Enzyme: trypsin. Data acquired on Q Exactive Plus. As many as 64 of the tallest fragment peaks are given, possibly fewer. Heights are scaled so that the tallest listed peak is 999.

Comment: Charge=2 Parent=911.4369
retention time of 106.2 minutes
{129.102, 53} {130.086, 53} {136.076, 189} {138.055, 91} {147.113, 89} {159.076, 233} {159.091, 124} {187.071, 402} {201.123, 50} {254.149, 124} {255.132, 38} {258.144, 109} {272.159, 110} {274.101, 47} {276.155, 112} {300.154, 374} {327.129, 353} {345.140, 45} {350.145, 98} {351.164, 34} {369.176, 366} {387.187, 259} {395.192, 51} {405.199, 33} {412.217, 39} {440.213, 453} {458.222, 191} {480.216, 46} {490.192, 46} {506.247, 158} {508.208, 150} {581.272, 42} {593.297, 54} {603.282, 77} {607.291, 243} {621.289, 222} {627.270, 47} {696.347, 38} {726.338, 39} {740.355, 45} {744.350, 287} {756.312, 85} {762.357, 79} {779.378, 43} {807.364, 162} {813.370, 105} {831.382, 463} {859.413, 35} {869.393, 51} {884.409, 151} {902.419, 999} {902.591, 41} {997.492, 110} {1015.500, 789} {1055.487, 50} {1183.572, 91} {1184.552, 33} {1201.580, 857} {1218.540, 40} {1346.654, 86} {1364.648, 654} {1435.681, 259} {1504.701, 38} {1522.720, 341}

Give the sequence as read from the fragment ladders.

The precursor has m/z 911.4369 and charge 2+, which gives a neutral mass of 1820.859 Da.

In the y series, reading runs from the C-terminus and begins at water plus a proton (19.018):
y1 147.113: +128.095 = K
y2 276.155: +129.042 = E
y3 405.199: +129.044 = E
y4 506.247: +101.048 = T
y5 607.291: +101.044 = T
y6 744.350: +137.059 = H
y7 831.382: +87.032 = S
y8 902.419: +71.037 = A
y9 1015.500: +113.081 = L/I
y10 1201.580: +186.080 = W
y11 1364.648: +163.068 = Y
y12 1435.681: +71.033 = A
y13 1522.720: +87.039 = S
From: last y ion; to: whole peptide (MH+); difference: 299.15 = a gap that may be L/I + W (this step gives no order)

b ions, from the N-terminus, starting at a proton (1.007):
b? 187.071: +186.064 = a gap that may be W, or A + D, or E + G (this step gives no order)
b? 300.154: +113.083 = L/I
b? 387.187: +87.033 = S
b? 458.222: +71.035 = A
b? 621.289: +163.067 = Y
b? 807.364: +186.075 = W

Combined: [gap 186.064]LSAYWLASHTTEEK. These steps give only the mass of each gap. Each L may be isoleucine.

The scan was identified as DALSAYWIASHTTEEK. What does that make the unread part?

- DA: calculated 186.064, observed 186.064
The peptide's calculated mass is 1820.858 Da.

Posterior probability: 0.99
Peak assignments: 129.102: y1-18, 130.086: y1-17, 136.076: Imm-Y, 147.113: y1, 159.076: a2, 159.091: Imm-W, 187.071: b2, 201.123: int(LS), 258.144: y2-18, 272.159: a3, 276.155: y2, 300.154: b3, 369.176: b4-18, 387.187: b4, 405.199: y3, 440.213: b5-18, 458.222: b5, 506.247: y4, 607.291: y5, 621.289: b6, 726.338: y6-18, 744.350: y6, 807.364: b7, 813.370: y7-18, 831.382: y7, 884.409: y8-18, 902.419: y8, 997.492: y9-18, 1015.500: y9, 1183.572: y10-18, 1184.552: y10-17, 1201.580: y10, 1364.648: y11, 1435.681: y12, 1504.701: y13-18, 1522.720: y13